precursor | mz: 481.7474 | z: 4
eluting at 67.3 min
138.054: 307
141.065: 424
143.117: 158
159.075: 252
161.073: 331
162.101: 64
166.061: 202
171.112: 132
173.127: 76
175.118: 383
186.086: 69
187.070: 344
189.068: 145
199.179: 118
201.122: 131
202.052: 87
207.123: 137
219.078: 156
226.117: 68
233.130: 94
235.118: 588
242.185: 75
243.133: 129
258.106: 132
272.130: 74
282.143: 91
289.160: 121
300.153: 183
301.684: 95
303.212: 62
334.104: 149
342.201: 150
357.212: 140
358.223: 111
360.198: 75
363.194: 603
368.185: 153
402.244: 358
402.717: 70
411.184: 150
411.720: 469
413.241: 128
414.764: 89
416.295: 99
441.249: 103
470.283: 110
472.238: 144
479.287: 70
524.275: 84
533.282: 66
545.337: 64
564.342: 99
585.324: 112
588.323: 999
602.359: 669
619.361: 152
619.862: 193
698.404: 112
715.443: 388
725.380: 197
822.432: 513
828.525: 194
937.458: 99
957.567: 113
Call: ADAM(+15.99)LLDLKDPHWLNR (almost certain)
Theoretical neutral mass: 1922.9673 Da
Precursor mass error: -3.5 ppm
Share of listed intensity explained: 42%
Backbone bonds with an ion: 10 of 15
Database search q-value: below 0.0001
Protein: HEAT repeat domain-containing protein (NITMOv2_4495, A0A0K2GJ17)
Taxon: Nitrospira moscoviensis
Neutral mass: 1922.960 Da
Peak labels: 175.118 y(1)+; 289.160 y(2)+; 402.244 y(3)+; 588.323 y(4)+; 725.380 y(5)+; 363.194 y(5)++; 822.432 y(6)+; 411.720 y(6)++; 937.458 y(7)+; 533.282 y(8)++; 187.070 b(2)+; 258.106 b(3)+; 272.130 y(2)-NH3+; 524.275 y(8)-H2O++; 159.075 a(2)+; 334.104 int DAM(+15.99); 342.201 int LLD; 357.212 int DLK; 472.238 int DLKD

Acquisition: The biological material was derived from Nitrospira moscoviensis. The sample: run type: fraction series; strain: M-1; genome: NZ_CP011801.1; material: cells; medium: NOB mineral salts medium with nitrite; setting: membrane bioreactor, steady state; extract: soluble protein fraction, high pH reversed-phase fractionated; fraction: high pH fraction 6. Digestion was done with trypsin. Instrument used: Q Exactive.